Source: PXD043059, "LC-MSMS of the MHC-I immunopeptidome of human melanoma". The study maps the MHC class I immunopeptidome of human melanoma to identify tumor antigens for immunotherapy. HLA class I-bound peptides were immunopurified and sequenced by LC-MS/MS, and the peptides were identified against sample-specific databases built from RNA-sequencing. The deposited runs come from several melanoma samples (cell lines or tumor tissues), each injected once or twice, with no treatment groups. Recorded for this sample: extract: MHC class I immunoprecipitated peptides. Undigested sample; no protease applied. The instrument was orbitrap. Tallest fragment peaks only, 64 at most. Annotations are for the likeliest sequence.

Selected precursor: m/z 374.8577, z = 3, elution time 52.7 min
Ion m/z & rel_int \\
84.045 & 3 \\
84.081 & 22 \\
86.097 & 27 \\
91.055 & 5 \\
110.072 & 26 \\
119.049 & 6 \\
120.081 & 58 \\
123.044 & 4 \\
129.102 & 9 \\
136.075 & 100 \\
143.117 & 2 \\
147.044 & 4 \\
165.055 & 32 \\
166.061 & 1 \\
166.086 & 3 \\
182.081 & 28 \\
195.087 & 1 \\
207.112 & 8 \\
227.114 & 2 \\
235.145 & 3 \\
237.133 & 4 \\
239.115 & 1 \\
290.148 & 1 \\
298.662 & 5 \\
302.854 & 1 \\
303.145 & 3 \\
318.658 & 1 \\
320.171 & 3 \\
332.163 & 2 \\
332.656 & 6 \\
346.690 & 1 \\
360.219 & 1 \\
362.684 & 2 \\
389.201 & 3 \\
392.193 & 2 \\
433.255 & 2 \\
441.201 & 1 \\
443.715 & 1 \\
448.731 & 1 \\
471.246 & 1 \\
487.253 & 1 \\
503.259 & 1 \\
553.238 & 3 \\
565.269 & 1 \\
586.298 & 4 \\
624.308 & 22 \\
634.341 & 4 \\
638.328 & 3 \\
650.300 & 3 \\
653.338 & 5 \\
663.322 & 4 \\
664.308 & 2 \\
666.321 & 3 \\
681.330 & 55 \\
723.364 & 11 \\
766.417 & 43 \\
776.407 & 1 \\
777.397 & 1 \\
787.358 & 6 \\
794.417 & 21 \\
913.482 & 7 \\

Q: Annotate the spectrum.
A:
182.08: y1 +Y
318.66: y5++
487.25: b4
624.31: b5 +H
681.33: b6 +G
794.42: b7 +L
471.25: b8++ +F
663.32: b6-H2O
664.31: b6-NH3
332.16: b6-H2O++
332.66: b6-NH3++
776.41: b7-H2O
777.40: b7-NH3
389.20: b7-NH3++
653.34: a6
766.42: a7
195.09: internal HG
84.05: immonium E-H2O
84.08: immonium K-NH3
86.10: immonium L/I
110.07: immonium H
120.08: immonium F
136.08: immonium Y

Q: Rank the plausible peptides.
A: KTQEHGLFY [secure, 99%]

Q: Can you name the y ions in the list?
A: y1 and y5.

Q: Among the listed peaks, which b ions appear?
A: b4, b5, b6, b7 and b8.

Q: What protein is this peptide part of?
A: Angiomotin-like protein 1 (AMOTL1, Q8IY63), residues 326 to 334.